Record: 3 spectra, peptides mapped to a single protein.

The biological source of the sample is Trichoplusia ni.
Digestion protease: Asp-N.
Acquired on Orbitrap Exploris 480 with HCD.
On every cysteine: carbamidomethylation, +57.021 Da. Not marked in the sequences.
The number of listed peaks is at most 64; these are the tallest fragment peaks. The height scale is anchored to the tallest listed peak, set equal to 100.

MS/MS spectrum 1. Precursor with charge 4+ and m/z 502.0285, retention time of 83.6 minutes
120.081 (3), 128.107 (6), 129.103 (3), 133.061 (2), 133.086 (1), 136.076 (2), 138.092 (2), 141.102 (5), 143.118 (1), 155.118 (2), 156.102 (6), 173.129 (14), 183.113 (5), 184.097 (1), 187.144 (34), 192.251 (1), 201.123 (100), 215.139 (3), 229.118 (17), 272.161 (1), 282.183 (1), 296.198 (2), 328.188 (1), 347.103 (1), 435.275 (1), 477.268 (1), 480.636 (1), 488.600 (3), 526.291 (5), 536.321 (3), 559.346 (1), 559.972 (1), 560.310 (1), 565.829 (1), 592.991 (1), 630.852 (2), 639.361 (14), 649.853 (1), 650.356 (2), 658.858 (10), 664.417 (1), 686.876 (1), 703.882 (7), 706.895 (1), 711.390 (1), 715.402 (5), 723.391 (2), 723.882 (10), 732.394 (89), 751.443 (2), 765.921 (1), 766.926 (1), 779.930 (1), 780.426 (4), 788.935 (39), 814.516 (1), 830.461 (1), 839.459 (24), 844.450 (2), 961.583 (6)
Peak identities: a2 201.123; y12²⁺ 732.394; y13²⁺ 788.935; int. TI-CO 187.144; y14²⁺ 839.459; b2 229.118; y10²⁺ 639.361; y12-NH3²⁺ 723.882; y11²⁺ 703.882; y8 961.583; y13³⁺ 526.291; y13-NH3²⁺ 780.426; y12³⁺ 488.600; int. TI 215.139; y4 536.321; Imm-F 120.081; y10-NH3²⁺ 630.852; y6 751.443; y12-H2O²⁺ 723.391; y5 664.417; y14-H2O²⁺ 830.461; b3 328.188; y3 435.275; y14³⁺+i 560.310; y9²⁺ 559.346; int. GEC 347.103; y15³⁺ 592.991; y13-H2O²⁺ 779.930; int. TIG 272.161; y14³⁺ 559.972
Ranked matches:
1. DIVTIGECRPLSKTIRF, 0.99

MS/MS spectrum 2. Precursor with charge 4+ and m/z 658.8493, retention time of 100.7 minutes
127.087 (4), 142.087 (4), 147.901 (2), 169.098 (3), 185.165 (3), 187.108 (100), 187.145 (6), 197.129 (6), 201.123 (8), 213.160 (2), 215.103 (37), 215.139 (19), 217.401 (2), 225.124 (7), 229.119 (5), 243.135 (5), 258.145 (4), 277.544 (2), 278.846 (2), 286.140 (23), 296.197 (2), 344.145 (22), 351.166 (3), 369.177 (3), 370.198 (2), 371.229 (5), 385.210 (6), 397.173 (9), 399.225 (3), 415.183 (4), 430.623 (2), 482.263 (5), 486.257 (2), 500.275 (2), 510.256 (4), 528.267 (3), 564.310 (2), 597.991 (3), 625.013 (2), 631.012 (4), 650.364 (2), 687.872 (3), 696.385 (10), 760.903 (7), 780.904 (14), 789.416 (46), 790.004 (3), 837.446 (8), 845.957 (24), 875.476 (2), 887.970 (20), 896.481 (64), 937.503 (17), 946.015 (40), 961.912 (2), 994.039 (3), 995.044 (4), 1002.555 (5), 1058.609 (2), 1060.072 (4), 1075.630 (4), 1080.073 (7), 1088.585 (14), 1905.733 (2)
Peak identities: a2 187.108; y15²⁺ 896.481; y13²⁺ 789.416; y16²⁺ 946.015; b2 215.103; y14²⁺ 845.957; int. LGD 286.140; b3 344.145; y15-NH3²⁺ 887.970; int. TI 215.139; y16-NH3²⁺ 937.503; y13-NH3²⁺ 780.904; y19²⁺ 1088.585; y11²⁺ 696.385; int. VT 201.123; y14-NH3²⁺ 837.446; y19-NH3²⁺ 1080.073; int. EL-H2O 225.124; y12²⁺ 760.903; int. TI-CO 187.145; int. GDIV 385.210; int. TI-H2O 197.129; int. EL 243.135; y17²⁺ 1002.555; int. VTIG 371.229; int. VE 229.119; y16³⁺ 631.012; y9 1075.630; y18²⁺ 1060.072; int. ELGD 415.183; y15³⁺ 597.991; y17-NH3²⁺ 994.039; int. VELG 399.225; int. IV-CO 185.165; y11-NH3²⁺ 687.872; y5 650.364; y9-NH3 1058.609; y14³⁺ 564.310; int. IV 213.160
Ranked matches:
1. DVELGDIVTIGECRPLSKTIRFN, 0.99

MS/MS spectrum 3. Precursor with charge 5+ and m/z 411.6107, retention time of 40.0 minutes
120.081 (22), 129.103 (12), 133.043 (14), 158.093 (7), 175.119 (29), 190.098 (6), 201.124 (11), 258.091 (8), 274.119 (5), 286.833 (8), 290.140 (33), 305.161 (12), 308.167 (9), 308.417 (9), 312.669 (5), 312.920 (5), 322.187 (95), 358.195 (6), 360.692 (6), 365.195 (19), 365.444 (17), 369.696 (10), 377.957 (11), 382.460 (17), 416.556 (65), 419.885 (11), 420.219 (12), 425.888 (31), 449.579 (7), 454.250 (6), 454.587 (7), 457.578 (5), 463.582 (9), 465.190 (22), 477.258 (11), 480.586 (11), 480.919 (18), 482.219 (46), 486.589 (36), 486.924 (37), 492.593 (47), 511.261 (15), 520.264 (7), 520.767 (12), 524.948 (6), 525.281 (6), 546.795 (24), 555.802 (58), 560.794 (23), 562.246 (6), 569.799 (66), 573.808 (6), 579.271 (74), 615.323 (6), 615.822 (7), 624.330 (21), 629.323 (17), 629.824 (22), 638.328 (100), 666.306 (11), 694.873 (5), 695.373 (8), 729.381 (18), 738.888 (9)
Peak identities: b10²⁺ 638.328; y2 322.187; y4 579.271; b9²⁺ 569.799; b12³⁺ 492.593; y3 482.219; y4²⁺ 290.140; b10³⁺ 425.888; y1 175.119; b9-H2O²⁺ 560.794; b10-H2O²⁺+i 629.824; y3-NH3 465.190; Imm-F 120.081; b12-H2O²⁺ 729.381; b10-H2O²⁺ 629.323; b8-H2O²⁺ 511.261; Imm-C(cam) 133.043; y2-NH3 305.161; int. LS 201.124; y5 666.306; b11³⁺ 463.582; int. PC 258.091; b11²⁺+i 695.373; y1-NH3 158.093; b8²⁺ 520.264; b13³⁺+i 525.281; y4-NH3 562.246; b13³⁺ 524.948; b11²⁺ 694.873
Ranked matches:
1. EKRHRNMSVHLSPCFR, 0.99

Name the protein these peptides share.
Small ribosomal subunit protein uS17 (LOC113499276, A0A7E5W4F0).

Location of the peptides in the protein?
EKRHRNMSVHLSPCFR (101-116), DVELGDIVTIGECRPLSKTIRFN (117-139), DIVTIGECRPLSKTIRF (122-138).

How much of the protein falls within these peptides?
39 of 156 amino acid residues (25%).